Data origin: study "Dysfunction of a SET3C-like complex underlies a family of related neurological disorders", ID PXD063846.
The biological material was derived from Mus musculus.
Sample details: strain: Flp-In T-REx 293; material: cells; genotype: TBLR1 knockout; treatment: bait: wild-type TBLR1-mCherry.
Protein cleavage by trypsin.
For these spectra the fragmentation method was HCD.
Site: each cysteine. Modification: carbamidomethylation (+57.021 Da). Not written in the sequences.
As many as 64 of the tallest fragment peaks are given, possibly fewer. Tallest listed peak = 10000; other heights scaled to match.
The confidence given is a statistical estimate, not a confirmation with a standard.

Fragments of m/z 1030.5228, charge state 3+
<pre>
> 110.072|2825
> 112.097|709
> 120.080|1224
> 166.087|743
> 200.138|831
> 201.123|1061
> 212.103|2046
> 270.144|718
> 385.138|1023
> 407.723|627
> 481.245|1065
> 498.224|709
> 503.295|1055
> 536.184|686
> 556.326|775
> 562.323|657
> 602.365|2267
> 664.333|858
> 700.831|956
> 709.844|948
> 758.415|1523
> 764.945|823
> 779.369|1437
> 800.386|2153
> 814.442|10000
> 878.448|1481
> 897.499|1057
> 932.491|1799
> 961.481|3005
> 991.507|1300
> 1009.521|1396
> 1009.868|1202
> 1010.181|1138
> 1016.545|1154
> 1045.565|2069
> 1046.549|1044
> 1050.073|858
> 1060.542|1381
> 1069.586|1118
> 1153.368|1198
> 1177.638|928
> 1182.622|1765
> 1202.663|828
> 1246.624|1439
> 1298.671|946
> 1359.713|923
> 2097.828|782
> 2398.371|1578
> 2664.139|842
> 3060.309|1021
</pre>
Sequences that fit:
1) EDGTLFDGRPIESLSLIDAVM[+15.9949]PDVVQTR (very likely)
Elemental formula: C133H217N35O47S
Monoisotopic mass: 3088.5387 Da
Bond coverage: 8 of 27
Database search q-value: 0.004
Source protein: F-box-like/WD repeat-containing protein TBL1XR1 (Tbl1xr1, Q8BHJ5)
Species: Mus musculus
Assigned peaks:
503.295 y4+
602.365 y5+
814.442 y7+
407.723 y7++
961.481 y8+
481.245 y8++
1060.542 y9+
1246.624 y11+
1359.713 y12+
1050.073 y19++
1182.622 y11-CH4SO+
385.138 b4-H2O+
498.224 b5-H2O+
700.831 b13-NH3++
800.386 b15-H2O++
201.123 int. SL
120.080 Imm-F